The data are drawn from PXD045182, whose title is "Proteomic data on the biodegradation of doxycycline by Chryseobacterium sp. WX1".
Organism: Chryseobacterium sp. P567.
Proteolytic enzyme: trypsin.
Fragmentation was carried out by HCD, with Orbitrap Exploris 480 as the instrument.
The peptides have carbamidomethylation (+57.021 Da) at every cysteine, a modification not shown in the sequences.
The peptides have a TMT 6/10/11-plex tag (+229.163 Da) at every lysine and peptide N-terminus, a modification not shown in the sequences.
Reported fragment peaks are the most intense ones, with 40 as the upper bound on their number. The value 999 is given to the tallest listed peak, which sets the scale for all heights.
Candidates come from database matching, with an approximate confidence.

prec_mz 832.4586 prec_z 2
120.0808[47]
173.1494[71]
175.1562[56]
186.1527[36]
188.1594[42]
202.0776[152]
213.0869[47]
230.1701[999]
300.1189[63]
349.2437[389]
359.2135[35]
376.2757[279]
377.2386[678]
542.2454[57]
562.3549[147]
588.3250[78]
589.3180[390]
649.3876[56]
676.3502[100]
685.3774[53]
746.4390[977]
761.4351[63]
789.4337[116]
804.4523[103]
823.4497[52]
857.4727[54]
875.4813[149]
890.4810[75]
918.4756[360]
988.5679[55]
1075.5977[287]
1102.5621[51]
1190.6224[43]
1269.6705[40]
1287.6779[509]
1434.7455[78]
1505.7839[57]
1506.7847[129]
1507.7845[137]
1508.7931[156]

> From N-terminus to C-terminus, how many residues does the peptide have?
10 residues in total.

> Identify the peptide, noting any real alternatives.
FPDSLEPSWK
Est. probability: 99%

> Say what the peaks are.
120.0808 → imm. F
213.0869 → int(PD)
230.1701 → cleaved tag
300.1189 → int(PDS)
349.2437 → a1
376.2757 → y1
377.2386 → b1
542.2454 → int(PDSLE)
562.3549 → y2
589.3180 → b3
649.3876 → y3
676.3502 → b4
746.4390 → y4
761.4351 → a5
789.4337 → b5
823.4497 → prec-H2O++
857.4727 → y5-H2O
875.4813 → y5
890.4810 → a6
918.4756 → b6
988.5679 → y6
1075.5977 → y7
1102.5621 → b8
1190.6224 → y8
1269.6705 → y9-H2O
1287.6779 → y9

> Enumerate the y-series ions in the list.
y1, y2, y3, y4, y5, y6, y7, y8 and y9.

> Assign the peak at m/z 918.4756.
m/z 918.4756 = b6; the first 6 residues (FPDSLE), charge 1+.